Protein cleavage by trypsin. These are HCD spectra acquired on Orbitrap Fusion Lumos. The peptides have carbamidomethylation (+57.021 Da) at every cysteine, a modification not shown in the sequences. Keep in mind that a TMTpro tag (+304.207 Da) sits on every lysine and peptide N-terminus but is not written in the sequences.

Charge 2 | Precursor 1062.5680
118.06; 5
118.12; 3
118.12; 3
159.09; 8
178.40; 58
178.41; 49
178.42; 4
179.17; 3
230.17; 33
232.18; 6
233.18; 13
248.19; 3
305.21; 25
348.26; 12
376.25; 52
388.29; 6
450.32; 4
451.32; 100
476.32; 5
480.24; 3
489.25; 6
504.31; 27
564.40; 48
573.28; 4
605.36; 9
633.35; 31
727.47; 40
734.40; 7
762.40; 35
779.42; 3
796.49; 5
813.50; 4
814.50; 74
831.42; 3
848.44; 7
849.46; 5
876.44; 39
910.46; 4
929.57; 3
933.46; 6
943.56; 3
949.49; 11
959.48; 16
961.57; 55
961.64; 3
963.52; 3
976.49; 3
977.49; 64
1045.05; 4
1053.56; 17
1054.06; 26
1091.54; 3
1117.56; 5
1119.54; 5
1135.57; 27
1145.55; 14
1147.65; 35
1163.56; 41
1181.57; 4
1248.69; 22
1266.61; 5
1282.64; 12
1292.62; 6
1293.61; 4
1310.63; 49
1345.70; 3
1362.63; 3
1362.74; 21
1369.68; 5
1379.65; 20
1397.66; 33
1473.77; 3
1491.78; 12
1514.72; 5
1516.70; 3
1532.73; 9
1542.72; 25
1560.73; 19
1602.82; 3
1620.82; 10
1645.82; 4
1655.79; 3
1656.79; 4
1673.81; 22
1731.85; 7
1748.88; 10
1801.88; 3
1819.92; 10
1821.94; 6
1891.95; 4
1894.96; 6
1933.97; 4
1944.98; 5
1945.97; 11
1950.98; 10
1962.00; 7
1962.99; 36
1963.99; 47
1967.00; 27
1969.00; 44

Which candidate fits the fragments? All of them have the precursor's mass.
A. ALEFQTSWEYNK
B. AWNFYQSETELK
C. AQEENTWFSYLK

C.

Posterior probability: 99%
Peaks accounted for: y1+ = 451.32 | y4+ = 814.50 | b6+ = 977.49 | y5+ = 961.57 | b1+ = 376.25 | b8+ = 1310.63 | y2+ = 564.40 | b7+ = 1163.56 | y3+ = 727.47 | b5+ = 876.44 | y6+ = 1147.65 | b4+ = 762.40 | b9+ = 1397.66 | b3+ = 633.35 | a7+ = 1135.57 | b2+ = 504.31 | precursor-NH3++ = 1054.06 | tag ion = 305.21 | b10-H2O+ = 1542.72 | b11+ = 1673.81 | y7+ = 1248.69 | y8+ = 1362.74 | b9-H2O+ = 1379.65 | b10+ = 1560.73 | precursor-H2O++ = 1053.56 | b6-H2O+ = 959.48 | b7-H2O+ = 1145.55 | a8+ = 1282.64 | a1+ = 348.26 | y9+ = 1491.78 | a6+ = 949.49 | y10+ = 1620.82 | y11+ = 1748.88 | a10+ = 1532.73 | a3+ = 605.36 | imm. W = 159.09 | a4+ = 734.40 | a5+ = 848.44 | y11-NH3+ = 1731.85 | b8-H2O+ = 1292.62 | a2+ = 476.32 | y4-H2O+ = 796.49 | a9+ = 1369.68 | a11+ = 1645.82 | b8-NH3+ = 1293.61 | b11-NH3+ = 1656.79 | y9-H2O+ = 1473.77 | y5-H2O+ = 943.56 | y8-NH3+ = 1345.70 | b11-H2O+ = 1655.79 | y10-H2O+ = 1602.82